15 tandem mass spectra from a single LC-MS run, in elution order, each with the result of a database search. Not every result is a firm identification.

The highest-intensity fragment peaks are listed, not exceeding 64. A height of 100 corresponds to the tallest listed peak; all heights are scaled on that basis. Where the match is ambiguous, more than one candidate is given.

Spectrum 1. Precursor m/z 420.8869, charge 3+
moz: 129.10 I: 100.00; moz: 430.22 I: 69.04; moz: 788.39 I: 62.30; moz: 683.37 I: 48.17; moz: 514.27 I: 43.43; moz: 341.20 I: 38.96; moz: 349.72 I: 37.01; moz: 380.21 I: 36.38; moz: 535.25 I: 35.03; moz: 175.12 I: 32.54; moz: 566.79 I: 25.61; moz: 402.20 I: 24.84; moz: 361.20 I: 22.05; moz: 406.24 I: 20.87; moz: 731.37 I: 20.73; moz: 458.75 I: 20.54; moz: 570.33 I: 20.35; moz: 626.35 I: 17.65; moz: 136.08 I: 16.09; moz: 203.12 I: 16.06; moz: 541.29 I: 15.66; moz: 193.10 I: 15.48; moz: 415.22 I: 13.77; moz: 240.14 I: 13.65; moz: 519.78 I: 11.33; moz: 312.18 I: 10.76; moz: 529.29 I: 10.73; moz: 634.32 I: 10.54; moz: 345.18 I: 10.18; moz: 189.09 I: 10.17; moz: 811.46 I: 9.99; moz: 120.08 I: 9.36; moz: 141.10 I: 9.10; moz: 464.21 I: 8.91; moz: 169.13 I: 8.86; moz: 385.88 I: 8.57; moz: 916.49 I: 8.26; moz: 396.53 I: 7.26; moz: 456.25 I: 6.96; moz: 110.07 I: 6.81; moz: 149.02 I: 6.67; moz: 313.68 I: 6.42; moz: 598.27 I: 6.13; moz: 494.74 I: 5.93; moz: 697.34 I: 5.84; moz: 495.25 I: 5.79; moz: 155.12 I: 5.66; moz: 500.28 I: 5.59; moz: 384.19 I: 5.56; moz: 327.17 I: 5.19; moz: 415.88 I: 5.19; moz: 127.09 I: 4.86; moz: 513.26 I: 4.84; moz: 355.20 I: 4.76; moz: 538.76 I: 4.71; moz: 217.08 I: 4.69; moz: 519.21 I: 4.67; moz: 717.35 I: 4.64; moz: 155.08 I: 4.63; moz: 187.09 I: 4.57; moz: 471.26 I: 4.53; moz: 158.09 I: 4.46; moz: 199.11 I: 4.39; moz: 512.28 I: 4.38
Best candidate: KSEKGPVC[Propionamide]WR
Match probability: 0.75
Could also be: anything else, probability 0.25
Precursor neutral mass: 1259.639 Da
Fragment ions: 788.39 is y6, 535.25 is y3, 175.12 is y1, 566.79 is y9++, 402.20 is int. SEKG, 361.20 is y2, 731.37 is y5, 458.75 is y7++, 415.22 is p-NH3+++, 634.32 is y4, 345.18 is b3, 916.49 is y7, 456.25 is b4-NH3, 327.17 is b3-H2O, 355.20 is b7-NH3++, 158.09 is y1-NH3, 199.11 is b2-NH3

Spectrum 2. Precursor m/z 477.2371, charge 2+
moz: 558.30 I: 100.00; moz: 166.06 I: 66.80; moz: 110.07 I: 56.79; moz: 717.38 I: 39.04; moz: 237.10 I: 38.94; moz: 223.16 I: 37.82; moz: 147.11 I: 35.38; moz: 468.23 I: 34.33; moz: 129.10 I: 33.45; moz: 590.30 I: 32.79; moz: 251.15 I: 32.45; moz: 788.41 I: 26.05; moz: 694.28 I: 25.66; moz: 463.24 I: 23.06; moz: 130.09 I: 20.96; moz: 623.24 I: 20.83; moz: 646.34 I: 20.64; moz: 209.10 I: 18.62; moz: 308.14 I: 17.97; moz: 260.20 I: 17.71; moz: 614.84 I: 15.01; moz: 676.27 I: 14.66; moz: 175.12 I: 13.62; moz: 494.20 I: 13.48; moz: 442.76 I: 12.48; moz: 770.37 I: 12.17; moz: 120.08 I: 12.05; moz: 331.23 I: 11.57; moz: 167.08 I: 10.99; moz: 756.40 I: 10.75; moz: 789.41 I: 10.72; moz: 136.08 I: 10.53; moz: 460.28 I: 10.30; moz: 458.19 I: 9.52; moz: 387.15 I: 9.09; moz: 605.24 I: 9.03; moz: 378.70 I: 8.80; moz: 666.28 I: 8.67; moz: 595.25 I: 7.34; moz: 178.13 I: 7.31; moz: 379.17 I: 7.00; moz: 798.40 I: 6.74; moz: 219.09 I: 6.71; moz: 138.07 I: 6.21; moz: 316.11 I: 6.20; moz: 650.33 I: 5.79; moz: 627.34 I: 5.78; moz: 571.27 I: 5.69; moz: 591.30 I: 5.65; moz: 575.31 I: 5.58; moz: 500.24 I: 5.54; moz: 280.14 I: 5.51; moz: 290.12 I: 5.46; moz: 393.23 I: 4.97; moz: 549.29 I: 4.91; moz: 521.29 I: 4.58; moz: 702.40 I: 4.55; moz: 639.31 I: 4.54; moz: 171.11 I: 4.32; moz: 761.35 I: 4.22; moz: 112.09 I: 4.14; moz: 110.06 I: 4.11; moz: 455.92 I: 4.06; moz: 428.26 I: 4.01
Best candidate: [Formyl]-HAAADEALK
Match probability: 0.90
Cleavages seen: 8 of 8
From protein: NF-kappa-B-repressing factor (NKRF, O15226)
Precursor neutral mass: 952.460 Da
Fragment ions: 166.06 is b1, 110.07 is immonium H, 717.38 is y7, 237.10 is b2, 147.11 is y1, 468.23 is p-H2O++, 129.10 is y1-H2O, 788.41 is y8, 694.28 is b7, 130.09 is y1-NH3, 623.24 is b6, 646.34 is y6, 209.10 is a2, 308.14 is b3, 260.20 is y2, 676.27 is b7-H2O, 494.20 is b5, 331.23 is y3, 460.28 is y4, 387.15 is int. AADE, 605.24 is b6-H2O, 666.28 is a7, 595.25 is a6, 379.17 is b4, 219.09 is b2-H2O, 138.07 is a1, 316.11 is int. ADE, 280.14 is a3, 290.12 is b3-H2O

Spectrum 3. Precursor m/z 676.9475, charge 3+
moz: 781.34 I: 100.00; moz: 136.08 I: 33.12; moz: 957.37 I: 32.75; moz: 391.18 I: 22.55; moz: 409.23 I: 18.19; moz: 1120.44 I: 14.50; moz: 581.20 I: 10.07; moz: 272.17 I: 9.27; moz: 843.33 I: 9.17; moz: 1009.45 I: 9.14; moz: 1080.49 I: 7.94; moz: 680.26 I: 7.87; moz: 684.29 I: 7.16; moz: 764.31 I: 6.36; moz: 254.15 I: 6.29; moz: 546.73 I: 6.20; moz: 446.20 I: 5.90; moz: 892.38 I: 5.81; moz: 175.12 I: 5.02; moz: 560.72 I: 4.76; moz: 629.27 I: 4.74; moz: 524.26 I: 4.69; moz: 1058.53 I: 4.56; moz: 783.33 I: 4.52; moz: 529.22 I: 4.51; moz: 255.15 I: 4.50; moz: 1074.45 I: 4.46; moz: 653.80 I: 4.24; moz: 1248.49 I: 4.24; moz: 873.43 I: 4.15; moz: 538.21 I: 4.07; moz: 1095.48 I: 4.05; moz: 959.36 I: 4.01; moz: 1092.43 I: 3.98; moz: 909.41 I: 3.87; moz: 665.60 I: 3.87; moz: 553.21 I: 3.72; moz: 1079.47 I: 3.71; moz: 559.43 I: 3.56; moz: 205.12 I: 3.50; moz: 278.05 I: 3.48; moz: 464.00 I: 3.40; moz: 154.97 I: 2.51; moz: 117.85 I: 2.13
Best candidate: DGSSN[Ammonia-loss]HVYNYQPC[Carbamidomethyl]DHPR
Match probability: 0.65
Could also be: anything else, probability 0.35
Precursor neutral mass: 2027.821 Da
Fragment ions: 781.34 is y6, 136.08 is immonium Y, 957.37 is b9, 391.18 is y6++, 409.23 is y3, 1120.44 is b10, 581.20 is b6, 272.17 is y2, 843.33 is b8, 680.26 is b7, 684.29 is y5, 764.31 is y6-NH3, 446.20 is y7-H2O++, 892.38 is y7-NH3, 175.12 is y1, 560.72 is b10++, 524.26 is y4, 1248.49 is b11, 909.41 is y7, 553.21 is a6, 205.12 is y3++

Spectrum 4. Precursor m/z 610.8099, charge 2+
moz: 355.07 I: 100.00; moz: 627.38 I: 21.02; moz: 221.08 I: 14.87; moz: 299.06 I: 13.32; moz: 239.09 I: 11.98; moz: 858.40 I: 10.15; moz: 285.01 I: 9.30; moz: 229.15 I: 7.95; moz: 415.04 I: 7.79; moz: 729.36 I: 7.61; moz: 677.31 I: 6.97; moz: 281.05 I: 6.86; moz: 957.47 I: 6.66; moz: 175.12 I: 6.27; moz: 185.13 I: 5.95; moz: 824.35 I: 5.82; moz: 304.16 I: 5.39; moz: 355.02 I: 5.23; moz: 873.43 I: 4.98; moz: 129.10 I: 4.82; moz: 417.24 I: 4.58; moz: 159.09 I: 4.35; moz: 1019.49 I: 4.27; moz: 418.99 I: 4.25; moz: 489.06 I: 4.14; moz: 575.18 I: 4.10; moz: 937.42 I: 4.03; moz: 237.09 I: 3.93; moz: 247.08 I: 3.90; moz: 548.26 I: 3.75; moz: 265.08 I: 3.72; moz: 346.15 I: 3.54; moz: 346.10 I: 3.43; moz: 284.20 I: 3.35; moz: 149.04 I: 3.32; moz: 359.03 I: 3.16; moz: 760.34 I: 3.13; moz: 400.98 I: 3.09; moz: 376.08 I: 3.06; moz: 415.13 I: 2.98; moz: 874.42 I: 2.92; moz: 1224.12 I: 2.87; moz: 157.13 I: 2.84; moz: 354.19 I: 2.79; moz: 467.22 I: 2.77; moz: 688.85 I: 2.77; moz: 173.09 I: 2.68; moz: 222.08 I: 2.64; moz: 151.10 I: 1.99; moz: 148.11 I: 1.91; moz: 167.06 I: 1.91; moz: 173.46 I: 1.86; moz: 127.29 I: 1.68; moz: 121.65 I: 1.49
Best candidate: LAVLM[Oxidation]EAQC[Propionamide]R
Match probability: 0.40
Could also be: anything else, probability 0.60
Precursor neutral mass: 1219.605 Da
Fragment ions: 677.31 is y5, 175.12 is y1, 185.13 is b2, 824.35 is y6, 873.43 is y7-CH4SO, 937.42 is y7, 548.26 is y4, 284.20 is b3, 760.34 is y6-CH4SO, 157.13 is a2

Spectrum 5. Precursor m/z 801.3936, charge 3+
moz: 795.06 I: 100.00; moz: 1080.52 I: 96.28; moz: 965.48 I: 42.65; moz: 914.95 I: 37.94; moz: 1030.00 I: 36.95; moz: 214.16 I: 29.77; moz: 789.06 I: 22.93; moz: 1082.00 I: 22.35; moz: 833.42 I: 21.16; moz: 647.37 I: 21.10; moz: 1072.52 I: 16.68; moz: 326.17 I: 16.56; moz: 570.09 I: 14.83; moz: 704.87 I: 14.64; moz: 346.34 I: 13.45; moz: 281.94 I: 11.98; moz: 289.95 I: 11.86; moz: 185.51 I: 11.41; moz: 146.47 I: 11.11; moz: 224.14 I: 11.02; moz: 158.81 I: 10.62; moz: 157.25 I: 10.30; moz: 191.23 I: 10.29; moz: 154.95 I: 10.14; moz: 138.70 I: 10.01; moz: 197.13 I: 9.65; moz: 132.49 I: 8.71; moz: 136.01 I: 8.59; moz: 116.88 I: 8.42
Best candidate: QLTETYEEDRKNYSEVQIR at M+1
Match probability: 0.90
Cleavages seen: 5 of 18
From protein: Progesterone-induced-blocking factor 1 (PIBF1, Q8WXW3)
Precursor neutral mass: 2401.159 Da (M+1 peak)
Fragment ions: 795.06 is p-H2O+++, 1080.52 is y17++, 965.48 is y15++, 914.95 is y14++, 1030.00 is y16++, 214.16 is a2, 833.42 is y13++, 326.17 is b3-NH3, 224.14 is b2-H2O

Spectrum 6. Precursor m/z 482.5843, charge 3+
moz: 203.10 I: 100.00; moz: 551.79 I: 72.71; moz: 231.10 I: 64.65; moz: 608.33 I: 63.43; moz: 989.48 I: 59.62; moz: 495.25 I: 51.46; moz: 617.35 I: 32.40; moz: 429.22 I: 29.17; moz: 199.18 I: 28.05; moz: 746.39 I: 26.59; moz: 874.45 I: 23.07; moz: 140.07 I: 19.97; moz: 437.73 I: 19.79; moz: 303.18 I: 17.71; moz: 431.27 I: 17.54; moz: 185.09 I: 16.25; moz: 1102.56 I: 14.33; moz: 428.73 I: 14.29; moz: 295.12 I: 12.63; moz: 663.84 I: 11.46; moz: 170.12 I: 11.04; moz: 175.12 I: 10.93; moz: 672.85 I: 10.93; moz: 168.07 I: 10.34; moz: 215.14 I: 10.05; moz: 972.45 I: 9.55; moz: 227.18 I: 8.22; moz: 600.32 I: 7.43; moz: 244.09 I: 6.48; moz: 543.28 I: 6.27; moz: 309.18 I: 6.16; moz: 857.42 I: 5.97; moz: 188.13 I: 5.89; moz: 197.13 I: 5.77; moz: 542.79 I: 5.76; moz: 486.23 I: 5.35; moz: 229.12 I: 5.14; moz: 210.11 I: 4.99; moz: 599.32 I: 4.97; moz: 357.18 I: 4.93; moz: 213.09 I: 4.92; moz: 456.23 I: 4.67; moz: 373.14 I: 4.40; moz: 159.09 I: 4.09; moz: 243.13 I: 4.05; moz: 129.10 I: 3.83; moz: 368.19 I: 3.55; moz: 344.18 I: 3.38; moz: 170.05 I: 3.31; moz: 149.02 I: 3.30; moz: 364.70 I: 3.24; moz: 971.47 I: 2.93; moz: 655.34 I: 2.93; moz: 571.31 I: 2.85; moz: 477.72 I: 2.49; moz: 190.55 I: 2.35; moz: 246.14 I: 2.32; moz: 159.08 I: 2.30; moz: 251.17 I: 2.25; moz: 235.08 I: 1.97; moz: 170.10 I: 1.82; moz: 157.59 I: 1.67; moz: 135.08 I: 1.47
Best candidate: TEILN[Deamidated]QEWKQR
Match probability: 0.99
Cleavages seen: 10 of 10
From protein: Histone-lysine N-methyltransferase EZH2 (EZH2, Q15910)
Precursor neutral mass: 1444.731 Da
Fragment ions: 203.10 is a2, 551.79 is y8++, 231.10 is b2, 608.33 is y9++, 989.48 is y7, 495.25 is y7++, 617.35 is y4, 429.22 is y6-NH3++, 199.18 is int. IL-CO, 746.39 is y5, 874.45 is y6, 437.73 is y6++, 303.18 is y2, 431.27 is y3, 1102.56 is y8, 428.73 is y6-H2O++, 663.84 is y10-H2O++, 175.12 is y1, 672.85 is y10++, 215.14 is int. EI-CO, 972.45 is y7-NH3, 227.18 is int. IL, 244.09 is int. N[Deamidated]Q, 543.28 is y8-NH3++, 309.18 is y4++, 857.42 is y6-NH3, 542.79 is y8-H2O++, 229.12 is int. LN[Deamidated], 357.18 is int. LN[Deamidated]Q, 213.09 is b2-H2O, 373.14 is int. N[Deamidated]QE, 159.09 is immonium W, 243.13 is int. EI, 368.19 is y8+++, 344.18 is b3, 364.70 is y5-H2O++, 971.47 is y7-H2O

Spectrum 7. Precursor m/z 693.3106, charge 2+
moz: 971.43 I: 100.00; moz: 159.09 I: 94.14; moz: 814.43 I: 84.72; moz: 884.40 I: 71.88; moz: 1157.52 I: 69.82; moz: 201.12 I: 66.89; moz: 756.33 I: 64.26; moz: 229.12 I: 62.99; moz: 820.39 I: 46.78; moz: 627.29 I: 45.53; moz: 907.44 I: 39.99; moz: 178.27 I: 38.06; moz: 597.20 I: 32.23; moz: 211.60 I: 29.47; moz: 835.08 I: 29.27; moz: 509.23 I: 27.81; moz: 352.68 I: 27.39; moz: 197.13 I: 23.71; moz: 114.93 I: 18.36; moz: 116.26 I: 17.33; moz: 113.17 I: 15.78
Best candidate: VEWSGAEASM[Oxidation]FR
Match probability: 0.90
Cleavages seen: 5 of 11
From protein: Histone-lysine N-methyltransferase EZH2 (EZH2, Q15910)
Precursor neutral mass: 1384.607 Da
Fragment ions: 971.43 is y9, 159.09 is immonium W, 884.40 is y8, 1157.52 is y10, 201.12 is a2, 756.33 is y6, 229.12 is b2, 820.39 is y8-CH4SO, 627.29 is y5

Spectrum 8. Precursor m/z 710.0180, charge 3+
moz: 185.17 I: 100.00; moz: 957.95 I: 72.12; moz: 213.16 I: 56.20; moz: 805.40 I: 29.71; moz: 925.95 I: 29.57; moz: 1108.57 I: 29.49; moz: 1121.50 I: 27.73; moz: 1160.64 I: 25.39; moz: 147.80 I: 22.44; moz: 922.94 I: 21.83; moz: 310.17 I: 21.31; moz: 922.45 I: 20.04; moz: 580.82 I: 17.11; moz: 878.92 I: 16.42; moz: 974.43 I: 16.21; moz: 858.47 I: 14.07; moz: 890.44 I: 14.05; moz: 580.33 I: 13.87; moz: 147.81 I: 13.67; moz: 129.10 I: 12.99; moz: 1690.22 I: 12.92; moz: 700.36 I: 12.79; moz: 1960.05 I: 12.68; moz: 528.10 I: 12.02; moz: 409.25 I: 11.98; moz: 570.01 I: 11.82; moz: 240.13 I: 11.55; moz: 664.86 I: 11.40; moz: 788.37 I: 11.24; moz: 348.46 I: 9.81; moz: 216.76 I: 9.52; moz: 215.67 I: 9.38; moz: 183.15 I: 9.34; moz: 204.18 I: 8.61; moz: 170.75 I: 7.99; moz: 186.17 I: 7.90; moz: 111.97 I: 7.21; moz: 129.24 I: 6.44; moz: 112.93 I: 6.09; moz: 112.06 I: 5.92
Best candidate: IVASM[Oxidation]WDSLGEEQKQVYK at M+1
Match probability: 0.90
Cleavages seen: 6 of 17
Precursor neutral mass: 2127.032 Da (M+1 peak)
Fragment ions: 185.17 is a2, 957.95 is y16++, 213.16 is b2, 805.40 is y13++, 925.95 is y16-CH4SO++, 1108.57 is y9, 310.17 is y2, 878.92 is y14++, 129.10 is y1-H2O, 409.25 is y3, 186.17 is a2 iso1

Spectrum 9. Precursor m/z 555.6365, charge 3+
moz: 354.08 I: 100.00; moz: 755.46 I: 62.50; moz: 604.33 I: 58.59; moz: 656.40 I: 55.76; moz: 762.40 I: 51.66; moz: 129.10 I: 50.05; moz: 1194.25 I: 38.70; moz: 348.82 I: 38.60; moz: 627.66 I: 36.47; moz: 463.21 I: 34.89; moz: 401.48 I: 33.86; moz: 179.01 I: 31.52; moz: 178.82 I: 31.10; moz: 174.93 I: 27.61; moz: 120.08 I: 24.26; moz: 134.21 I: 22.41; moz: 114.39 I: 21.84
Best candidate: SDLKVIVM[Oxidation]SATLDAGK at M+1
Match probability: 0.90
Cleavages seen: 4 of 15
From protein: ATP-dependent RNA helicase DHX15 (DHX15, O43143)
Precursor neutral mass: 1663.888 Da (M+1 peak)
Fragment ions: 755.46 is b7, 604.33 is y6, 656.40 is b6, 762.40 is y8, 129.10 is y1-H2O

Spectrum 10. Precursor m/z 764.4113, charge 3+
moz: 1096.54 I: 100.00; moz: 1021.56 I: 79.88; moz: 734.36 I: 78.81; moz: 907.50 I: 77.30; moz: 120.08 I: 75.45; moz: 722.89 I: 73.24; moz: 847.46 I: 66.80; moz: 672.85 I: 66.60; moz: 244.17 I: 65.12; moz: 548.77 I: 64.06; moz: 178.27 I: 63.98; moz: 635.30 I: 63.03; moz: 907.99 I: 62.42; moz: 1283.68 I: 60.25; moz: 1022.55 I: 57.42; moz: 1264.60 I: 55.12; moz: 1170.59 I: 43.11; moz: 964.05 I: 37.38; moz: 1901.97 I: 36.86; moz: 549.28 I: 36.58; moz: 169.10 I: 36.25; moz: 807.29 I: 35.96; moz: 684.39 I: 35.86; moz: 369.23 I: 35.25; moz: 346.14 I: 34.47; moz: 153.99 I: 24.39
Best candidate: FTDILVRHQSFVLVGETGSGK at M+1
Match probability: 0.90
Cleavages seen: 7 of 20
From protein: ATP-dependent RNA helicase DHX15 (DHX15, O43143)
Precursor neutral mass: 2290.212 Da (M+1 peak)
Fragment ions: 1021.56 is y19++, 734.36 is y8, 907.50 is y17++, 120.08 is immonium F, 847.46 is y9, 672.85 is b11++, 635.30 is y7, 964.05 is y18++, 346.14 is b3-H2O

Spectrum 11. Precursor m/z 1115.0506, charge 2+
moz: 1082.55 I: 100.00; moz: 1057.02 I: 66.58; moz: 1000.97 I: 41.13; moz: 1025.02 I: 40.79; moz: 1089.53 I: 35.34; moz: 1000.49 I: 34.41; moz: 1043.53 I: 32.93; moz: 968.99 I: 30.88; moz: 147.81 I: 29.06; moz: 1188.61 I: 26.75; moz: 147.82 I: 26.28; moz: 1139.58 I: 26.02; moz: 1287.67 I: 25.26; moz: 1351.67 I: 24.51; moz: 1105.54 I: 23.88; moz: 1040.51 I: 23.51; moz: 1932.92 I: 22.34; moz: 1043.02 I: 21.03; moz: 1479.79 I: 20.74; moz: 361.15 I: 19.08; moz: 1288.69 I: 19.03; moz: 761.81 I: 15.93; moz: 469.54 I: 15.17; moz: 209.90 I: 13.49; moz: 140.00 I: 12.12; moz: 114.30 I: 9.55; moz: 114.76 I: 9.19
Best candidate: YSQADALKYVGIEREM[Oxidation]EIP at M+1
Match probability: 0.90
Cleavages seen: 6 of 18
From protein: Histone-lysine N-methyltransferase EZH2 (EZH2, Q15910)
Precursor neutral mass: 2228.087 Da (M+1 peak)
Fragment ions: 1082.55 is p-CH4SO++, 1057.02 is b18++, 1089.53 is y9, 1000.49 is b17++, 1188.61 is y10, 1139.58 is b10, 1287.67 is y11-CH4SO, 1351.67 is y11, 1105.54 is p-H2O++, 1040.51 is b9, 1479.79 is y12, 361.15 is b3-H2O

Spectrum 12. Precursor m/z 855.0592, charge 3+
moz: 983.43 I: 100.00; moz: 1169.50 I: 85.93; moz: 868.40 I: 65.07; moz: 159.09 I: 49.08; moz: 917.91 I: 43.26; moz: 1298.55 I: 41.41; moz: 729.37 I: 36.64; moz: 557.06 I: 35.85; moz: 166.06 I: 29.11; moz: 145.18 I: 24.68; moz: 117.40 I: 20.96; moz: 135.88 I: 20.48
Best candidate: M[Oxidation]KPNIEPPENVEWS[Formyl]GAEASMFR
Match probability: 0.40
Could also be: anything else, probability 0.60
Precursor neutral mass: 2562.156 Da
Fragment ions: 983.43 is y9, 1169.50 is y10, 868.40 is y8, 159.09 is immonium W, 917.91 is y16++, 1298.55 is y11, 729.37 is b6

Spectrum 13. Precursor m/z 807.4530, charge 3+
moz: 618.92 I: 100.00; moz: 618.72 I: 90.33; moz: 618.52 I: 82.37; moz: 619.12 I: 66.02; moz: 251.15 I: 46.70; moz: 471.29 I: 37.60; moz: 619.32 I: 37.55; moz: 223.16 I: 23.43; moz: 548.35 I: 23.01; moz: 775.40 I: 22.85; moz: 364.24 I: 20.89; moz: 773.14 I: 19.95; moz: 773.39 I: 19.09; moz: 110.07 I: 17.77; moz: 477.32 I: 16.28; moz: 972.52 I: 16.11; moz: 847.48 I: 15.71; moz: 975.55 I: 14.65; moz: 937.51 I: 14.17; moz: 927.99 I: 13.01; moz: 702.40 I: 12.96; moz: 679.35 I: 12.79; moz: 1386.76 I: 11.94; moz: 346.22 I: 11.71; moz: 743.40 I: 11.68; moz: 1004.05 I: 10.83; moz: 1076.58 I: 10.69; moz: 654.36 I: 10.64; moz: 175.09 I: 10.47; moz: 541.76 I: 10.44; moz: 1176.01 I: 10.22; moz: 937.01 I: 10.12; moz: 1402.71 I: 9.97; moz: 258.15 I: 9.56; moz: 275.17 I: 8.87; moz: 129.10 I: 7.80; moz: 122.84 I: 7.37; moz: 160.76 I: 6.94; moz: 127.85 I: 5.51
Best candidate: HLLLAPSDVAGW[Oxidation]GIFIKDPVQK
Match probability: 0.35
Could also be: anything else, probability 0.65
Precursor neutral mass: 2419.337 Da
Fragment ions: 251.15 is b2, 471.29 is y4, 223.16 is a2, 548.35 is b5, 364.24 is b3, 110.07 is immonium H, 477.32 is b4, 972.52 is y18++, 847.48 is b8, 937.51 is y17++ iso1, 927.99 is y17-H2O++, 702.40 is y12++, 1386.76 is y12-NH3, 346.22 is b3-H2O, 1076.58 is y20-H2O++, 937.01 is y17++, 258.15 is y2-NH3, 275.17 is y2, 129.10 is y1-H2O

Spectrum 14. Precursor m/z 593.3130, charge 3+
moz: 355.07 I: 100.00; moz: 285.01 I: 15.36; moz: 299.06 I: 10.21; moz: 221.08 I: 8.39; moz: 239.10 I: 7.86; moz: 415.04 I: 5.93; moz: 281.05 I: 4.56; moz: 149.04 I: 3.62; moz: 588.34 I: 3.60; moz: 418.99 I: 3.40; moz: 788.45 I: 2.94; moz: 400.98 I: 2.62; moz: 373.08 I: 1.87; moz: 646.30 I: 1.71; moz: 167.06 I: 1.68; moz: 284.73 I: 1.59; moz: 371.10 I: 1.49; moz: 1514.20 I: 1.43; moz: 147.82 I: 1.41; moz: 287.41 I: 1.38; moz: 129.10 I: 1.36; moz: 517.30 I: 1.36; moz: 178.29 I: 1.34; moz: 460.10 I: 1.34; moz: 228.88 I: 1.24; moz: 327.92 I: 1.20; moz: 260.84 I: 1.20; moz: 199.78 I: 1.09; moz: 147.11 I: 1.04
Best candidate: DSKIDSLTESIAQLEK at M+1
Match probability: 0.90
Cleavages seen: 5 of 15
From protein: Progesterone-induced-blocking factor 1 (PIBF1, Q8WXW3)
Precursor neutral mass: 1776.917 Da (M+1 peak)
Fragment ions: 588.34 is y5, 788.45 is y7, 646.30 is b6, 129.10 is y1-H2O, 517.30 is y4, 147.11 is y1

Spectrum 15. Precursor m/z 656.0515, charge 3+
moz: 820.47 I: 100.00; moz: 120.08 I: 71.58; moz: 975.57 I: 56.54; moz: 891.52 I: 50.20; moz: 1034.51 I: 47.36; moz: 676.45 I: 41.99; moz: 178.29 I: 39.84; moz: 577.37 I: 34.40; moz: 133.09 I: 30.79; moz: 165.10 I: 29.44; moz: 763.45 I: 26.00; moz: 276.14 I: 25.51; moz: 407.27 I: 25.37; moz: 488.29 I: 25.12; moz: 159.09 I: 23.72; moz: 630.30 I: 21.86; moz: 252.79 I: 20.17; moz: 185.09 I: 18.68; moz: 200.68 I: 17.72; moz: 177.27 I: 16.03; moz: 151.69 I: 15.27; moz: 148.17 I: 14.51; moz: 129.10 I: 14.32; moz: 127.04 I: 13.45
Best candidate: KHLLLAPSDVAGWGIFIK at M+1
Match probability: 0.90
Cleavages seen: 7 of 17
From protein: Histone-lysine N-methyltransferase EZH2 (EZH2, Q15910)
Precursor neutral mass: 1965.133 Da (M+1 peak)
Fragment ions: 820.47 is y7, 120.08 is immonium F, 975.57 is b9, 891.52 is y8, 676.45 is b6, 577.37 is y5, 763.45 is y6, 407.27 is y3, 488.29 is b9++, 159.09 is immonium W, 129.10 is y1-H2O

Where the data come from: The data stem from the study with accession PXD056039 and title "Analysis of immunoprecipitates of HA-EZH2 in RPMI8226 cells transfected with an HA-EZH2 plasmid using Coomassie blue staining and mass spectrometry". The sample was prepared from Homo sapiens. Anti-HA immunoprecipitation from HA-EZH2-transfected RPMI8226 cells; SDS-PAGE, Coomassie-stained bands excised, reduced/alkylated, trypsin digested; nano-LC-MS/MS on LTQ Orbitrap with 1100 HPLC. Experimental condition: strain: RPMI8226; material: myeloma cell line immunoprecipitate; genotype: transfected with HA-EZH2 plasmid; treatment: anti-HA immunoprecipitation (bait HA-EZH2); extract: anti-HA immunoprecipitate, SDS-PAGE gel band, trypsin digest. Protease used: trypsin. MS instrument: LTQ Orbitrap | fragmentation: HCD.